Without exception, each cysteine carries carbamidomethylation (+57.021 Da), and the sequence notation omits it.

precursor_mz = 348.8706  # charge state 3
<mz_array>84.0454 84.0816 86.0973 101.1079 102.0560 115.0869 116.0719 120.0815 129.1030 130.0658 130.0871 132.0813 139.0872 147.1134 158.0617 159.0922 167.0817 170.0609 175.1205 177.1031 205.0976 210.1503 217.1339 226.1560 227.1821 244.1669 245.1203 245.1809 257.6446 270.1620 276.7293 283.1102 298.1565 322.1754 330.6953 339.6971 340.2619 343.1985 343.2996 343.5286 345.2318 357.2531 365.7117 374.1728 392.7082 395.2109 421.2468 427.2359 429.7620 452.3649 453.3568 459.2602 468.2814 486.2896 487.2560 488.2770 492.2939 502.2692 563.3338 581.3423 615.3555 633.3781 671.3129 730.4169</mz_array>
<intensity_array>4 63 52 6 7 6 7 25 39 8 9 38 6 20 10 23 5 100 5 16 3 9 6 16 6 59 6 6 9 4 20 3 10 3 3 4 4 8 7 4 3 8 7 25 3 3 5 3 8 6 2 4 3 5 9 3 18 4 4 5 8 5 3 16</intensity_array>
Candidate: WKPFEIPK (confidence 0.99)
Elemental formula: C53H77N11O11
Precursor mass error: +9.1 ppm
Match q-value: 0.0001
Protein: Homogentisate 1,2-dioxygenase (HGD, Q93099)
Stretches of unproven order: P3-F4
Matched peaks: 147.1134 (y_1) | 244.1669 (y_2) | 357.2531 (y_3) | 486.2896 (y_4) | 730.4169 (y_6) | 365.7117 (y_6^2) | 429.7620 (y_7^2) | 129.1030 (y_1-18) | 130.0871 (y_1-17) | 226.1560 (y_2-18) | 468.2814 (y_4-18) | 615.3555 (y_5-18) | 421.2468 (y_7-17^2) | 298.1565 (b_2-17) | 395.2109 (b_3-17) | 392.7082 (b_6-17^2) | 374.1728 (internal PFE) | 487.2560 (internal PFEI) | 502.2692 (internal KPFE) | 84.0454 (imm(E-18)) | 84.0816 (imm(K-17)) | 86.0973 (imm(L/I)) | 101.1079 (imm(K)) | 102.0560 (imm(E)) | 120.0815 (imm(F)) | 159.0922 (imm(W))

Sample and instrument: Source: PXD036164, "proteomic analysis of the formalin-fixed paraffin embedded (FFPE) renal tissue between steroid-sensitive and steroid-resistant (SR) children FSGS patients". This sample is of Homo sapiens origin. Recorded for this sample: material: kidney biopsy, formalin-fixed paraffin-embedded; clinical group: focal segmental glomerulosclerosis (children). The protease used was trypsin. Spectra from Q Exactive HF, fragmentation method HCD.